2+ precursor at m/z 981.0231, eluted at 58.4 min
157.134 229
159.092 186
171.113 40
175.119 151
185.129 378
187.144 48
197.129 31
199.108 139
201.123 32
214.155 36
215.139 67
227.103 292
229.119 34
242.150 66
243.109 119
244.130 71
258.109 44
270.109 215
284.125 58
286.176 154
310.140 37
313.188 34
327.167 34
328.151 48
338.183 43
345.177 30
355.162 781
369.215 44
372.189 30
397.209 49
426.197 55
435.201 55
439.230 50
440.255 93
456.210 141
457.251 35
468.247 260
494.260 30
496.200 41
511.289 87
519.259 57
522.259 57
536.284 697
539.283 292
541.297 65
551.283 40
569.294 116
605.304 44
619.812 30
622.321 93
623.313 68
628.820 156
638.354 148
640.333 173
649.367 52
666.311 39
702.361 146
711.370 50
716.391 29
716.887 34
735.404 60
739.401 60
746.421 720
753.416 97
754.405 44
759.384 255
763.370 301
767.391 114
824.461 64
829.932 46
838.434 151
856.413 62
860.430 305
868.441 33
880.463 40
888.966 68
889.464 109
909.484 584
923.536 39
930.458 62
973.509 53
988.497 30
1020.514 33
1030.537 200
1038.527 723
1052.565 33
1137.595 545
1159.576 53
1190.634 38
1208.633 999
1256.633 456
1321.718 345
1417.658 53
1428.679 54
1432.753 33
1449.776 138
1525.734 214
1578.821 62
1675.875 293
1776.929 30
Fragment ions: y1 175.119, y2 338.183, y3 439.230, y4 536.284, y5 649.367, y6 746.421, y7 909.484, y8 1038.527, y9 1137.595, y10 1208.633, y11 1321.718, y12 1449.776, y13 1578.821, y14 1675.875, y14++ 838.434, y15 1776.929, y15++ 888.966, b2 185.129, b3 286.176, b6 640.333, b7 753.416, b10 1052.565, y4-NH3 519.259, y8-H2O 1020.514, y12-NH3 1432.753, y12-H2O++ 716.391, y14-NH3++ 829.932, b5-H2O 494.260, b6-H2O 622.321, b7-H2O 735.404, a2 157.134, internal AV 171.113, internal IT-CO 187.144, internal IT-H2O 197.129, internal TP 199.108, internal VE-CO 201.123, internal QI-CO 214.155, internal IT 215.139, internal PE 227.103, internal VE 229.119, internal QI 242.150, internal EQ 258.109, internal TPE-H2O 310.140, internal QIA 313.188, internal TPE 328.151, internal PEQ 355.162, internal TPEQ 456.210, internal PEQI 468.247, internal PEQIA 539.283, internal PEQIAV 638.354, y12-H2O++ 13C 716.887, y15++ 13C 889.464
Candidates, best first:
- AITPEQIAVEYPIPTYR, confident, 99%
Modified residues: none
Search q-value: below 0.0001
Protein: Phage tail protein (GPY51_18090, A0A6L9JSR5)
Residues: 2-18
Organism: Photorhabdus laumondii
Neutral mass: 1960.032 Da
Order not fixed by the main ion series: A1-I2
Probably co-isolated: GGQLTTTTEVENWPGDPEGLTGPGLMER, charge 3, m/z 981.47; its peaks: b3 243.109, y3 435.201, y5 605.304, y6 702.361, y7 759.384, y8 860.430, y9 973.509, b10 988.497, y10 1030.537, y11 1159.576, y12 1256.633, b13 1417.658, y14 1428.679, y15 1525.734

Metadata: Organism(s): Photorhabdus laumondii. The enzyme used for digestion was trypsin. The data come from Q Exactive.